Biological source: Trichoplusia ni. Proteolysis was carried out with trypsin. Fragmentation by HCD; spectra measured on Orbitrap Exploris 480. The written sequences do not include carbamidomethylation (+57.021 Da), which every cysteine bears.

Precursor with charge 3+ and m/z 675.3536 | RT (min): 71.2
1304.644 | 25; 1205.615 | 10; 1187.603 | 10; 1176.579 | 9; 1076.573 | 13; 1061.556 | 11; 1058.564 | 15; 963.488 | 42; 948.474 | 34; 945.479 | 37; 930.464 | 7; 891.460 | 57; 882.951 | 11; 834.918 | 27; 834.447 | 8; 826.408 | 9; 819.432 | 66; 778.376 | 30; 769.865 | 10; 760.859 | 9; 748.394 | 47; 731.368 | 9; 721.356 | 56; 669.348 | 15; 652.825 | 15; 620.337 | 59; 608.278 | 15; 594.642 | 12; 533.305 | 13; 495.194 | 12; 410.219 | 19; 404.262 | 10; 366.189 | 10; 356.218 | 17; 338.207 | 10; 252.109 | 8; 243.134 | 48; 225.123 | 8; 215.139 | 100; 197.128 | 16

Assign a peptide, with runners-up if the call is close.
EILLNHGADIEAQSERTK
P(correct): 99%

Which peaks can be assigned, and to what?
215.139 = a2, 819.432 = y7, 620.337 = y5, 891.460 = y16^2+, 721.356 = y13^2+, 243.134 = b2, 748.394 = y6, 963.488 = b9, 945.479 = b9-H2O, 948.474 = y8, 778.376 = y14^2+, 834.918 = y15^2+, 1304.644 = y12, 410.219 = y7^2+, 356.218 = b3, 669.348 = prec-H2O^3+, 652.825 = y12^2+, 1058.564 = b10-H2O, 533.305 = y4, 1076.573 = b10, 594.642 = y16^3+, 1061.556 = y9, 882.951 = y16-NH3^2+, 366.189 = y6-NH3^2+, 1187.603 = b11-H2O, 1205.615 = b11, 404.262 = y3, 769.865 = y14-NH3^2+, 338.207 = b3-H2O, 826.408 = y15-NH3^2+, 731.368 = y6-NH3, 1176.579 = y10, 252.109 = int. NH, 225.123 = b2-H2O, 930.464 = y8-H2O